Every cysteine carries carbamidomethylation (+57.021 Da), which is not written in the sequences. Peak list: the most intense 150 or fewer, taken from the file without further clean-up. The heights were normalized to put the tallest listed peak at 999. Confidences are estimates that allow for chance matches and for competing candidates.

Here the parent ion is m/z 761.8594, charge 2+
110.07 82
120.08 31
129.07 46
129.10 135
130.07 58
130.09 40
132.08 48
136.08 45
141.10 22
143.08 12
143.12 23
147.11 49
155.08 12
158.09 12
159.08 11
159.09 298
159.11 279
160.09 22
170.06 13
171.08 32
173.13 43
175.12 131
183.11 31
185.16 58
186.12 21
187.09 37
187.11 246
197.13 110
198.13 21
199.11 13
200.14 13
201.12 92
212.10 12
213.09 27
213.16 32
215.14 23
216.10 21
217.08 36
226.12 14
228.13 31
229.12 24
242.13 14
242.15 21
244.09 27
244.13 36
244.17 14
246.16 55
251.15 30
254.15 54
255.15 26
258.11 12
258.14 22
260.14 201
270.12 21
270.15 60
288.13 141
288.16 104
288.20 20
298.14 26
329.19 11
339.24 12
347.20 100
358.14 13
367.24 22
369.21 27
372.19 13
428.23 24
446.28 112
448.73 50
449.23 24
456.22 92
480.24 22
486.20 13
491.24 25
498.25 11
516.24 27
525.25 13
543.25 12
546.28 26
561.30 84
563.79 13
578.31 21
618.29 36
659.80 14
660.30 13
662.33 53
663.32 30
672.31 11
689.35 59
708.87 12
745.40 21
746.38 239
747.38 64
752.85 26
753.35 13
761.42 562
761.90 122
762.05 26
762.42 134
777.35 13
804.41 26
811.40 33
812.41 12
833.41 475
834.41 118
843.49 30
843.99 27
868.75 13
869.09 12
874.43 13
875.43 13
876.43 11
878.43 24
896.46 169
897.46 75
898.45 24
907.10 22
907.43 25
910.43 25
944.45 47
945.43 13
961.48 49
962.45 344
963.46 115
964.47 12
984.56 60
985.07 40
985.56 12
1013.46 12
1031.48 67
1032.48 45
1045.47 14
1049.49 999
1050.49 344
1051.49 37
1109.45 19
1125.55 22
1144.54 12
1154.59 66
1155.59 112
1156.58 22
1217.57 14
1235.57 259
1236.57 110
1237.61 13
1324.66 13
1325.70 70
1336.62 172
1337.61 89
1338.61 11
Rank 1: SVTWSESGQN(deam)VTAR - 0.95
Modifications: deamidation on N10
Chemical formula: C63H99N19O25
Monoisotopic mass: 1521.7060 Da
Neutral mass: 1521.704 Da
Residues the ladder does not order: S1-V2
Identified fragments: 158.09: y1-NH3, 159.09: immonium W, 159.11: a2, 160.09: immonium W iso1, 173.13: internal VT-CO, 175.12: y1, 183.11: internal VT-H2O, 187.11: b2, 201.12: internal VT, 216.10: internal QN(deam)-CO, 217.08: internal SE, 244.09: internal QN(deam), 246.16: y2, 270.15: b3-H2O, 288.16: b3, 329.19: y3-H2O, 347.20: y3, 446.28: y4, 456.22: b4-H2O, 516.24: y10-H2O++, 525.25: y10++, 543.25: b5-H2O, 561.30: y5, 618.29: y11++, 659.80: y12-H2O++, 660.30: y12-H2O++ iso1, 689.35: y6, 746.38: y7, 747.38: y7 iso1, 752.85: precursor-H2O++, 753.35: precursor-H2O++ iso1, 777.35: b7, 833.41: y8, 834.41: y8 iso1, 944.45: y9-H2O, 945.43: y9-NH3, 962.45: y9, 963.46: y9 iso1, 964.47: y9 iso2, 1031.48: y10-H2O, 1032.48: y10-H2O iso1, 1049.49: y10, 1050.49: y10 iso1, 1051.49: y10 iso2, 1235.57: y11, 1236.57: y11 iso1, 1336.62: y12, 1337.61: y12 iso1, 1338.61: y12 iso2

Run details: This one is from Homo sapiens. Sample details: material: lung tissue; clinical group: lung adenocarcinoma tumor; method: nanoLC-MS/MS, Q Exactive Plus, data-dependent, label-free. Fragmentation was carried out by HCD.